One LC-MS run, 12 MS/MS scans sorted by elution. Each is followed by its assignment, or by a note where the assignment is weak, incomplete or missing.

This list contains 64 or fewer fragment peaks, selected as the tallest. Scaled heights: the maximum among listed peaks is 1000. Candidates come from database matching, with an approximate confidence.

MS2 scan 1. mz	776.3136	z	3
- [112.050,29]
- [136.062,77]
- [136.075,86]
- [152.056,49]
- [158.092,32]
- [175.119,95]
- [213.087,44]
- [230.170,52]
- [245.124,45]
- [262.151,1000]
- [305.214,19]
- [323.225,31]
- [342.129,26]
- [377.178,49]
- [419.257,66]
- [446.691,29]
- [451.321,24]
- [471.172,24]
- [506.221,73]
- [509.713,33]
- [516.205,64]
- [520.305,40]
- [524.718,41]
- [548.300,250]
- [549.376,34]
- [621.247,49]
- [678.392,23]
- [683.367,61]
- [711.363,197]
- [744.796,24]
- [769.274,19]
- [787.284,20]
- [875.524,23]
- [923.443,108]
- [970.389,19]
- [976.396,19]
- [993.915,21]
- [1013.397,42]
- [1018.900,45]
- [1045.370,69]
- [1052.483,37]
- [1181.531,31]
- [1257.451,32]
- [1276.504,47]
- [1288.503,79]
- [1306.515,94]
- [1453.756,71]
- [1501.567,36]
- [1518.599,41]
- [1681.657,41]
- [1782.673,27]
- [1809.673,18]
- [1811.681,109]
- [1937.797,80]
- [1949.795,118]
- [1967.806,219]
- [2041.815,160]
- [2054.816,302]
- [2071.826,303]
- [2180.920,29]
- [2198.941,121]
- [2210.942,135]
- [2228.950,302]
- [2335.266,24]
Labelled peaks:
* 136.075 = Imm-Y
* 158.092 = y1-NH3
* 175.119 = y1
* 213.087 = PD internal
* 245.124 = y2-NH3
* 262.151 = y2
* 305.214 = intact tag
* 342.129 = PDE internal
* 377.178 = y3
* 419.257 = b1
* 446.691 = y7(2+)
* 471.172 = PDEE internal
* 506.221 = y4
* 516.205 = DRDE internal
* 520.305 = a2
* 524.718 = y9-H3PO4(2+)
* 548.300 = b2
* 621.247 = y5
* 683.367 = a3
* 711.363 = b3
* 923.443 = b5
* 1052.483 = b6
* 1181.531 = b7
* 1306.515 = y11-H3PO4
* 1518.599 = y13-H3PO4
* 1681.657 = y14-H3PO4
* 1967.806 = b14-H3PO4
Suggested sequence: [TMTpro]-NEYPDEESS[Phospho]DRDEDSR
Match probability: 65%
Other possibilities: [TMTpro]-NEYPDEES[Phospho]SDRDEDSR [35%]

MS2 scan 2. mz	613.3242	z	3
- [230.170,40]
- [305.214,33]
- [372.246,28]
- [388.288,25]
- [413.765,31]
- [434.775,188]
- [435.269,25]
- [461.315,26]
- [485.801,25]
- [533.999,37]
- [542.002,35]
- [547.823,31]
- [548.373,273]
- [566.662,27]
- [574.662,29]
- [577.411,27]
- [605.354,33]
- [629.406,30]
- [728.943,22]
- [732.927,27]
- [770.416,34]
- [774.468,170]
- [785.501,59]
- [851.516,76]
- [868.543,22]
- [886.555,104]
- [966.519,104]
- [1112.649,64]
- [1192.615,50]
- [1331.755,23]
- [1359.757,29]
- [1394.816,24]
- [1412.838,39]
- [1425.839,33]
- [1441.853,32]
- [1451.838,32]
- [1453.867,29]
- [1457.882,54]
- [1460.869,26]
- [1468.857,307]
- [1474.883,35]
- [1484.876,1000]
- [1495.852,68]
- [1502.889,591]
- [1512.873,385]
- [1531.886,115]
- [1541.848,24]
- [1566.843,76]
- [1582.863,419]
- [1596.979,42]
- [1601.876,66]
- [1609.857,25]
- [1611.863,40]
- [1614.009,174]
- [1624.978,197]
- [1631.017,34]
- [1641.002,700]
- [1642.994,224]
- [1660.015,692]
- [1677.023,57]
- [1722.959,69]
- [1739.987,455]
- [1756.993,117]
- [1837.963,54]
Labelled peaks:
* 305.214 = intact tag
* 461.315 = b1
* 548.373 = y2
* 629.406 = b3-H3PO4
* 774.468 = y4
* 785.501 = b4-H3PO4
* 966.519 = b5-H3PO4
* 1192.615 = b7-H3PO4
* 1837.963 = parent
Suggested sequence: [TMTpro]-RVS[Phospho]RT[Phospho]PEPK[TMTpro]
Match probability: 90%
Theoretical neutral mass: 1836.9509 Da
Share of listed intensity explained: 10%

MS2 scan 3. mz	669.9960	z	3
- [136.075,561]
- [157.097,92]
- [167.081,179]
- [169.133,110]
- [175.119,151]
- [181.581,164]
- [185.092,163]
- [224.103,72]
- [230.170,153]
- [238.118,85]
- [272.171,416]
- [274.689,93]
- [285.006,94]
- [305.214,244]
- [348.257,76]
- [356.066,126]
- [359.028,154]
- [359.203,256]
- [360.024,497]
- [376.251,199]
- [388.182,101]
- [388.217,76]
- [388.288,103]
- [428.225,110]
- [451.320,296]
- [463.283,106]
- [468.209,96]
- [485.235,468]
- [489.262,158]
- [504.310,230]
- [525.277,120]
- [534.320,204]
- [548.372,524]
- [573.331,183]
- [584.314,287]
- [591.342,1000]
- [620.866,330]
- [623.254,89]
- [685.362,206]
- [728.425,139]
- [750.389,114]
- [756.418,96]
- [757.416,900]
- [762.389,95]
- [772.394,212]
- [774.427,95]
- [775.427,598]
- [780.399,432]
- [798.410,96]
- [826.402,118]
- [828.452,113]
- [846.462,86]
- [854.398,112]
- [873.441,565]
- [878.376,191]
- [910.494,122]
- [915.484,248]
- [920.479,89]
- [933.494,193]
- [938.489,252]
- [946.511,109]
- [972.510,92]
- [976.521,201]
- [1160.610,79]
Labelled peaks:
* 136.075 = Imm-Y
* 157.097 = GV internal
* 167.081 = SP-H2O internal
* 175.119 = y1
* 185.092 = SP internal
* 305.214 = intact tag
* 348.257 = a1
* 359.203 = y3
* 376.251 = b1
* 428.225 = y4-H3PO4
* 504.310 = b2
* 573.331 = b3-H2O
* 584.314 = y6-H3PO4
* 591.342 = b3
* 685.362 = y7-H3PO4
* 757.416 = b5-H2O
* 772.394 = y8-H3PO4
* 775.427 = b5
* 873.441 = y9-H3PO4
* 910.494 = a6
* 920.479 = b6-H2O
* 938.489 = b6
* 972.510 = y10-H3PO4
Suggested sequence: [TMTpro]-AQSPSYVTSTGVS[Phospho]PSR
Match probability: 98%
Theoretical neutral mass: 2006.9635 Da
Share of listed intensity explained: 49%

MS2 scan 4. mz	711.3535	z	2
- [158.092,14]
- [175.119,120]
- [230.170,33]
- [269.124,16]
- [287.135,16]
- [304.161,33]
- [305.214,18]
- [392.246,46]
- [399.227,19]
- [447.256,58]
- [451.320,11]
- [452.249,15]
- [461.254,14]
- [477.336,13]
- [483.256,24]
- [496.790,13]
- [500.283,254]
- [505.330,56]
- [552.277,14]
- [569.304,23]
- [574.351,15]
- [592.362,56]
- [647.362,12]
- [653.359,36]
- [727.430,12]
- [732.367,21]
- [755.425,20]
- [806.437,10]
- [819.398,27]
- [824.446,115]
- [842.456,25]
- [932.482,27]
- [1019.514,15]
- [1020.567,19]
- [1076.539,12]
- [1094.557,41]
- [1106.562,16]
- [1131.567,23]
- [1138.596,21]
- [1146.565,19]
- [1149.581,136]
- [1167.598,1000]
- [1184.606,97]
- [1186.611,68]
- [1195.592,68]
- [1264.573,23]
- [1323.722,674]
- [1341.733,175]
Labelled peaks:
* 158.092 = y1-NH3
* 175.119 = y1
* 287.135 = y2-NH3
* 304.161 = y2
* 305.214 = intact tag
* 392.246 = b1
* 477.336 = a2
* 483.256 = y4-NH3
* 500.283 = y4
* 505.330 = b2
* 569.304 = y5-H3PO4
* 574.351 = b3-H2O
* 592.362 = b3
* 727.430 = a4
* 732.367 = y6-H3PO4
* 755.425 = b4
* 819.398 = y7-H3PO4
* 824.446 = b5-H3PO4
* 932.482 = y8-H3PO4
* 1020.567 = b7-H3PO4
Suggested sequence: [TMTpro]-SLSYS[Phospho]PVER
Match probability: 99%
Theoretical neutral mass: 1420.6924 Da
Share of listed intensity explained: 26%

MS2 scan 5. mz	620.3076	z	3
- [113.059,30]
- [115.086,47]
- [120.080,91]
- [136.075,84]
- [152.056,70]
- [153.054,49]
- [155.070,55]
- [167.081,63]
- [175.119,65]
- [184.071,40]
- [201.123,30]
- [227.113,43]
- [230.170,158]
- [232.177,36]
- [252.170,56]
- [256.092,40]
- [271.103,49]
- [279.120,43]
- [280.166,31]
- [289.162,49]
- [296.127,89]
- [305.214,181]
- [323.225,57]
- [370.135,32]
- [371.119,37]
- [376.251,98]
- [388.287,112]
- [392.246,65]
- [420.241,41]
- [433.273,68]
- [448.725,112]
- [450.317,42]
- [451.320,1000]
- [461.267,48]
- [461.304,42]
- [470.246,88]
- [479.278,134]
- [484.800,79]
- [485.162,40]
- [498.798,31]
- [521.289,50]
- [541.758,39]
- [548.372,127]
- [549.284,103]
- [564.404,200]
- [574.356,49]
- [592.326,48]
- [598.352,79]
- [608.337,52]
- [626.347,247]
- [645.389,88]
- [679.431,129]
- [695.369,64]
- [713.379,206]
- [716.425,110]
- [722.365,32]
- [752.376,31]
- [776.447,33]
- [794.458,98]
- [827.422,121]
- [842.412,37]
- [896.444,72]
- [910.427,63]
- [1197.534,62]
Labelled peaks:
* 120.080 = Imm-F
* 305.214 = intact tag
* 392.246 = b1
* 451.320 = y1
* 461.267 = b2-H2O
* 479.278 = b2
* 564.404 = y2
* 598.352 = a3
* 608.337 = b3-H2O
* 626.347 = b3
* 679.431 = y3
* 695.369 = b4-H2O
* 713.379 = b4
* 776.447 = y4-H2O
* 794.458 = y4
* 827.422 = b5
* 896.444 = b6-H3PO4
* 1197.534 = b9-H3PO4
Suggested sequence: [TMTpro]-SSFSNS[Phospho]ADDIK[TMTpro]
Match probability: 99%
Theoretical neutral mass: 1857.9007 Da
Share of listed intensity explained: 51%

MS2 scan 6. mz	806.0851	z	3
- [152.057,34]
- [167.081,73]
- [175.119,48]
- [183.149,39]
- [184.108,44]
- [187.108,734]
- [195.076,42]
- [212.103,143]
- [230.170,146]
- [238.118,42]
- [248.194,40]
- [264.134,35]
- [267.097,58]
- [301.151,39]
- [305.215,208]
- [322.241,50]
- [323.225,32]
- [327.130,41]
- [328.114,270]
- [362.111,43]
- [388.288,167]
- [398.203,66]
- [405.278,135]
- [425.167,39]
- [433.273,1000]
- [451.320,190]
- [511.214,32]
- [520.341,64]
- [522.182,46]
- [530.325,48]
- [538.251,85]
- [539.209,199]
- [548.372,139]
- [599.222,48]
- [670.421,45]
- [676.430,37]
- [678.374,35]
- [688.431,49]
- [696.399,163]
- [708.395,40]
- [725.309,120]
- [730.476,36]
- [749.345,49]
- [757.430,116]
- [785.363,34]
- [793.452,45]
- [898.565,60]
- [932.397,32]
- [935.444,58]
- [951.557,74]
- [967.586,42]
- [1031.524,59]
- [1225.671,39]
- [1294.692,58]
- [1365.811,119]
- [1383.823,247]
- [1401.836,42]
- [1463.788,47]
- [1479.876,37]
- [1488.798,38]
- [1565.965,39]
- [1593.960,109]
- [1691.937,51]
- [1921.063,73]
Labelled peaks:
* 184.108 = PN-CO internal
* 187.108 = y2
* 212.103 = PN internal
* 301.151 = y3
* 305.215 = intact tag
* 327.130 = DPN internal
* 328.114 = PDD internal
* 362.111 = PPS[Phospho] internal
* 398.203 = y4
* 405.278 = a1
* 425.167 = PDDP internal
* 433.273 = b1
* 520.341 = SK[TMTpro] internal
* 530.325 = b2
* 538.251 = PLPDD internal
* 539.209 = PDDPN internal
* 688.431 = PASK[TMTpro] internal
* 696.399 = b4-H3PO4
* 725.309 = y7
* 730.476 = SK[TMTpro]PL internal
* 793.452 = b5-H3PO4
* 898.565 = PASK[TMTpro]PL internal
* 935.444 = y9
* 1383.823 = b8-H3PO4
* 1463.788 = b8-H2O
* 1593.960 = b10-H3PO4
* 1691.937 = b10
* 1921.063 = b13-H3PO4
Suggested sequence: [TMTpro]-QPPS[Phospho]PASK[TMTpro]PLPDDPNPA
Match probability: 95%
Theoretical neutral mass: 2415.2332 Da
Share of listed intensity explained: 66%

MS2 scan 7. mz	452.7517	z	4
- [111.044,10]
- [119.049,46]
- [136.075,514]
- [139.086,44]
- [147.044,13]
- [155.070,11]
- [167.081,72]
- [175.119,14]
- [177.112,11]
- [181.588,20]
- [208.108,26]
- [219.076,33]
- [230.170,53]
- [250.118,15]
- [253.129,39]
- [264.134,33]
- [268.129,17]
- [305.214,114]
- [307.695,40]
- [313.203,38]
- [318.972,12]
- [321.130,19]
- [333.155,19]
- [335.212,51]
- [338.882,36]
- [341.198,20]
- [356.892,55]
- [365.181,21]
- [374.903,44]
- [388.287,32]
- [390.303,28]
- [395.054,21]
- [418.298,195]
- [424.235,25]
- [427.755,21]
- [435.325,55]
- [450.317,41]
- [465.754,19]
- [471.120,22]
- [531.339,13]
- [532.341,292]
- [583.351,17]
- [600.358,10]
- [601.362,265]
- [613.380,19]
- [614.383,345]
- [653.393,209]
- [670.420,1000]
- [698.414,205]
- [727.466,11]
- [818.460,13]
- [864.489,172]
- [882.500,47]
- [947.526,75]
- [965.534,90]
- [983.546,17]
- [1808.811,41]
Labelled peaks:
* 136.075 = Imm-Y
* 305.214 = intact tag
* 307.695 = y2(2+)
* 390.303 = a1
* 418.298 = b1
* 532.341 = b2
* 601.362 = b3-H3PO4
* 614.383 = y2
* 698.414 = b4-H3PO4
* 727.466 = y3
* 882.500 = b6-H3PO4
* 983.546 = b7-H3PO4
Suggested sequence: [TMTpro]-LNS[Phospho]PPSTIYK[TMTpro]
Match probability: 98%
Theoretical neutral mass: 1806.9778 Da
Share of listed intensity explained: 44%

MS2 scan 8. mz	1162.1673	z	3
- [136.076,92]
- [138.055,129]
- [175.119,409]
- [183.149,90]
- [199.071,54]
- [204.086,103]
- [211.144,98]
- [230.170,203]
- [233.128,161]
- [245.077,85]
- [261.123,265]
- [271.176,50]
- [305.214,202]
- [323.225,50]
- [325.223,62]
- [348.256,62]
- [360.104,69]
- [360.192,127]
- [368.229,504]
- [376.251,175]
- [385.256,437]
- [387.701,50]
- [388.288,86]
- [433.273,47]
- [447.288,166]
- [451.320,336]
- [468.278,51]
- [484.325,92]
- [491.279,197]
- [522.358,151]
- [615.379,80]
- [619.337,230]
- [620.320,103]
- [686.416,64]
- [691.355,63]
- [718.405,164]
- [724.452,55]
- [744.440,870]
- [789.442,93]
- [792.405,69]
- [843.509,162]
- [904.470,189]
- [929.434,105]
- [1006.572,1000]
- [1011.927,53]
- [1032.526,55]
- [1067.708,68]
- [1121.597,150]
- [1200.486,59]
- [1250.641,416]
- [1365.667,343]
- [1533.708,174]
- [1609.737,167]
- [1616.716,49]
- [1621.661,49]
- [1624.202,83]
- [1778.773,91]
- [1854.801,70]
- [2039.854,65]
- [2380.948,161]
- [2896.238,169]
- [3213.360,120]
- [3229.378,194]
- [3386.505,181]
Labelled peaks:
* 136.076 = Imm-Y
* 175.119 = y1
* 183.149 = PL-CO internal
* 211.144 = PL internal
* 233.128 = PY-CO internal
* 245.077 = DE internal
* 261.123 = PY internal
* 271.176 = y2-NH3
* 305.214 = intact tag
* 348.256 = a1
* 360.104 = DED internal
* 360.192 = YVP internal
* 368.229 = y3-NH3
* 376.251 = b1
* 385.256 = y3
* 484.325 = y4
* 491.279 = b2
* 620.320 = b3
* 691.355 = b4
* 744.440 = y6
* 792.405 = b5
* 843.509 = y7
* 1006.572 = y8
* 1121.597 = y9
* 1250.641 = y10
* 1365.667 = y11
* 1533.708 = b13-H3PO4
* 1609.737 = y13
* 2380.948 = b20-H3PO4
* 2896.238 = y26-H3PO4
Suggested sequence: [TMTpro]-ADEATAGGS[Phospho]RSEDEDEDDEDYVPYVPLR
Match probability: 45%
Other possibilities: [TMTpro]-ADEATAGGSRS[Phospho]EDEDEDDEDYVPYVPLR [35%]; [TMTpro]-ADEAT[Phospho]AGGSRSEDEDEDDEDYVPYVPLR [20%]

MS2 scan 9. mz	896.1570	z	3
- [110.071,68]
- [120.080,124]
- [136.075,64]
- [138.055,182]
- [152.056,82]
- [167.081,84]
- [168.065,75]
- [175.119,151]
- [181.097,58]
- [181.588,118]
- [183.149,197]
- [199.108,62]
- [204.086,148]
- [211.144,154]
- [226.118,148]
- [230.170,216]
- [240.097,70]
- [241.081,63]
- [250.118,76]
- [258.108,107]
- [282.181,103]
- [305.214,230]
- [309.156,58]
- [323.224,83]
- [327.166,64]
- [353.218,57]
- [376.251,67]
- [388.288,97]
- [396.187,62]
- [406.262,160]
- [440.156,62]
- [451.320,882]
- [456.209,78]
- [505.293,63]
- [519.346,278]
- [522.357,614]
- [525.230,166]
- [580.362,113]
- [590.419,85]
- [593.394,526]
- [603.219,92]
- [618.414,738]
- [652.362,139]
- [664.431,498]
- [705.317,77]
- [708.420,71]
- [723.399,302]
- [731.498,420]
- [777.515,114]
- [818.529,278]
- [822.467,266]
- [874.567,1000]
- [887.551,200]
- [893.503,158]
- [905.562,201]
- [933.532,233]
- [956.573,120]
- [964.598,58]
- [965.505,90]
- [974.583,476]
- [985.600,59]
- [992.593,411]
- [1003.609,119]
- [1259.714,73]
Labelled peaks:
* 181.097 = PT-H2O internal
* 183.149 = PL-CO internal
* 199.108 = PT internal
* 211.144 = PL internal
* 240.097 = QE-H2O internal
* 258.108 = QE internal
* 282.181 = PLA internal
* 305.214 = intact tag
* 309.156 = PTQ-H2O internal
* 327.166 = PTQ internal
* 353.218 = PLAA internal
* 406.262 = b1
* 451.320 = y1
* 456.209 = PTQE internal
* 519.346 = b2
* 522.357 = y2
* 590.419 = a3
* 593.394 = y3
* 618.414 = b3
* 664.431 = y4
* 731.498 = b4
* 777.515 = y5
* 818.529 = b5
* 874.567 = y6
* 887.551 = b6-H2O
* 905.562 = b6
* 964.598 = a7
* 974.583 = b7-H2O
* 985.600 = y7-H2O
* 992.593 = b7
* 1003.609 = y7
* 1259.714 = b10-H3PO4
Suggested sequence: [TMTpro]-TLVLSSSPTS[Phospho]PTQEPLAAAK[TMTpro]
Match probability: 80%
Other possibilities: [TMTpro]-TLVLSSSPT[Phospho]SPTQEPLAAAK[TMTpro] [10%]; [TMTpro]-TLVLSSSPTSPT[Phospho]QEPLAAAK[TMTpro] [5%]

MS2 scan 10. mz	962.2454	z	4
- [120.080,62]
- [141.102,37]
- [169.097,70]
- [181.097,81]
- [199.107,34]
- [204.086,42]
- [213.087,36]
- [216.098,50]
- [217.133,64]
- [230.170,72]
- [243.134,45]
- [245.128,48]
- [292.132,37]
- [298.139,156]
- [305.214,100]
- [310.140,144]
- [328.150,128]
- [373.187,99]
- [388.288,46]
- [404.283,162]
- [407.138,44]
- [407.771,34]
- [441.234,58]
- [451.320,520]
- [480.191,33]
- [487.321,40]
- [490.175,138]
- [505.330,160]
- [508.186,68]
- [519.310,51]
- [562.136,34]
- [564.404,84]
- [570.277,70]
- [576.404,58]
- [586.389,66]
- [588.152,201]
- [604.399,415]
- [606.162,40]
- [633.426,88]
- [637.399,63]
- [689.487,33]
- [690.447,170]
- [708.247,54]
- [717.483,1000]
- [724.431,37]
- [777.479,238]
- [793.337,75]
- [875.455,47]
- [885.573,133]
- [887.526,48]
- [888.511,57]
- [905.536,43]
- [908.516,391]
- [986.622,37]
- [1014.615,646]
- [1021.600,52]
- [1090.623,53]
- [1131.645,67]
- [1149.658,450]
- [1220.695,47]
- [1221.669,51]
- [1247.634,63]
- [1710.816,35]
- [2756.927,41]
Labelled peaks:
* 120.080 = Imm-F
* 141.102 = PA-CO internal
* 169.097 = PA internal
* 181.097 = PT-H2O internal
* 199.107 = PT internal
* 216.098 = SQ internal
* 217.133 = PF-CO internal
* 243.134 = EI internal
* 245.128 = PF internal
* 298.139 = PAE internal
* 305.214 = intact tag
* 310.140 = EPT-H2O internal
* 328.150 = EPT internal
* 373.187 = PFQ internal
* 404.283 = b1
* 441.234 = PTEI internal
* 451.320 = y1
* 487.321 = b2-H2O
* 505.330 = b2
* 564.404 = y2
* 570.277 = PTEIE internal
* 576.404 = a3
* 586.389 = b3-H2O
* 604.399 = b3
* 633.426 = y3-H3PO4
* 689.487 = a4
* 690.447 = y4-H3PO4
* 717.483 = b4
* 777.479 = y5-H3PO4
* 875.455 = y5
* 885.573 = b6
* 905.536 = y6-H3PO4
* 986.622 = a7
* 1014.615 = b7
* 1149.658 = y8-H3PO4
* 1220.695 = y9-H3PO4
* 1247.634 = y8
Suggested sequence: [TMTpro]-VTVLPAEPTEIEASQADIETEAPFQSGS[Phospho]LK[TMTpro]
Match probability: 90%
Theoretical neutral mass: 3844.9520 Da
Share of listed intensity explained: 75%

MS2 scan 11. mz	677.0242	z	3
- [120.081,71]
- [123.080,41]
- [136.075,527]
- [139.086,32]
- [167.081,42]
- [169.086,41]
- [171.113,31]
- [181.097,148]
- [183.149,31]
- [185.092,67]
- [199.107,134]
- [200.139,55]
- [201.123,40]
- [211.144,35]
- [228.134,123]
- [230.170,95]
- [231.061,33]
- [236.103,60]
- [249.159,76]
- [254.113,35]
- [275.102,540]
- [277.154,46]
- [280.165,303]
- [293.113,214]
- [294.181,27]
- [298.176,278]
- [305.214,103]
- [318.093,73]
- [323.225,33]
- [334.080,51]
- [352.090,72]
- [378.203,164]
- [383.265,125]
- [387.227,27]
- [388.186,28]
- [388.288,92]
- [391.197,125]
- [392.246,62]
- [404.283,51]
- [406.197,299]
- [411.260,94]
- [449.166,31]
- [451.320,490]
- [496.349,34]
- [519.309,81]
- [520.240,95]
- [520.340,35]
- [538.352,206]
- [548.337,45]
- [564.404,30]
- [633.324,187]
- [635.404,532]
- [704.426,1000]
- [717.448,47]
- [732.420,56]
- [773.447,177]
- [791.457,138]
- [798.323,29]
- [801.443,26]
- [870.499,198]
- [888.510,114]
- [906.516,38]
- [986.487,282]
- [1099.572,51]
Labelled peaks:
* 136.075 = Imm-Y
* 167.081 = PS-H2O internal
* 171.113 = PT-CO internal
* 181.097 = PT-H2O internal
* 183.149 = LP-CO internal
* 185.092 = PS internal
* 199.107 = PT internal
* 200.139 = IN-CO internal
* 201.123 = TV internal
* 211.144 = LP internal
* 228.134 = IN internal
* 249.159 = YI-CO internal
* 275.102 = b2-H2O
* 277.154 = YI internal
* 280.165 = PTV-H2O internal
* 293.113 = b2
* 298.176 = PTV internal
* 305.214 = intact tag
* 334.080 = PSS[Phospho]-H2O internal
* 352.090 = PSS[Phospho] internal
* 378.203 = a3
* 388.186 = b3-H2O
* 391.197 = YIN internal
* 406.197 = b3
* 411.260 = LPTV internal
* 451.320 = y1
* 520.240 = b4
* 520.340 = y2-H2O
* 538.352 = y2
* 633.324 = b5
* 635.404 = y3
* 704.426 = y4-H3PO4
* 791.457 = y5-H3PO4
* 888.510 = y6-H3PO4
* 986.487 = y6
* 1099.572 = y7
Suggested sequence: [Acetyl]-SYINLPTVLPSS[Phospho]PSK[TMTpro]
Match probability: 95%
Theoretical neutral mass: 2028.0505 Da
Share of listed intensity explained: 80%

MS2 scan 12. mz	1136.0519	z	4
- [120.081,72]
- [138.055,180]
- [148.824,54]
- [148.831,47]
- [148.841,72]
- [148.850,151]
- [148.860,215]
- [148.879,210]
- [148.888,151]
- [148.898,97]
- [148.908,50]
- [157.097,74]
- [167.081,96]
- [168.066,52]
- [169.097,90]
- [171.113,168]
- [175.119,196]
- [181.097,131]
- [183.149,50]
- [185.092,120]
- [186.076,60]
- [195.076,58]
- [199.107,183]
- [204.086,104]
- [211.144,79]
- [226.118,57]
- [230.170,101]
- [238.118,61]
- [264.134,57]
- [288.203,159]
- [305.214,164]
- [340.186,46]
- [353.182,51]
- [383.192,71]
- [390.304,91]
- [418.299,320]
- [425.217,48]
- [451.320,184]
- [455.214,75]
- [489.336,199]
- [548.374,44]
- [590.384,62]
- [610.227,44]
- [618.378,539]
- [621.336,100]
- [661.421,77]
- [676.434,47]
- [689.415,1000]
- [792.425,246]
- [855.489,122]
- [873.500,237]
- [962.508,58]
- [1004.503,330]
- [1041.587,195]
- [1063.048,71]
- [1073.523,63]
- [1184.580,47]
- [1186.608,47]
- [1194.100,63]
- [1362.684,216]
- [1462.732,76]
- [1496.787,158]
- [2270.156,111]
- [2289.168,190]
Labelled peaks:
* 120.081 = Imm-F
* 157.097 = PS-CO internal
* 167.081 = PS-H2O internal
* 169.097 = AP internal
* 171.113 = GL internal
* 175.119 = y1
* 181.097 = PT-H2O internal
* 183.149 = PL-CO internal
* 185.092 = PS internal
* 199.107 = PT internal
* 211.144 = PL internal
* 288.203 = y2
* 305.214 = intact tag
* 340.186 = PLE internal
* 353.182 = APSP internal
* 383.192 = PTPS internal
* 390.304 = a1
* 418.299 = b1
* 455.214 = PLED internal
* 489.336 = b2
* 590.384 = a3
* 618.378 = b3
* 661.421 = a4
* 689.415 = b4
* 792.425 = y6
* 855.489 = b6-H2O
* 873.500 = b6
* 1004.503 = y8
* 1041.587 = b8
* 1073.523 = y9-H3PO4
* 1184.580 = y21-H3PO4(2+)
* 1186.608 = y10-H3PO4
* 1496.787 = y13-H3PO4
Suggested sequence: [TMTpro]-LAEAPSPAPTPSPTPLEDFGLQTSAS[Phospho]PGRLS[Phospho]PDFVEELR
Match probability: 50%
Other possibilities: [TMTpro]-LAEAPSPAPTPSPTPLEDFGLQTS[Phospho]ASPGRLS[Phospho]PDFVEELR [10%]; [TMTpro]-LAEAPSPAPTPS[Phospho]PTPLEDFGLQTSASPGRLS[Phospho]PDFVEELR [10%]; [TMTpro]-LAEAPSPAPT[Phospho]PSPTPLEDFGLQTSASPGRLS[Phospho]PDFVEELR [5%]

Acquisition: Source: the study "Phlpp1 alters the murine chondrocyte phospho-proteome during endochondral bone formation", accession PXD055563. The sample originates from Mus musculus. The sample: material: chondrocytes; extract: phosphopeptide enriched (Fe-NTA); fraction: 05. Enzymatic digestion was performed using trypsin. Spectrometer: Orbitrap Fusion Lumos.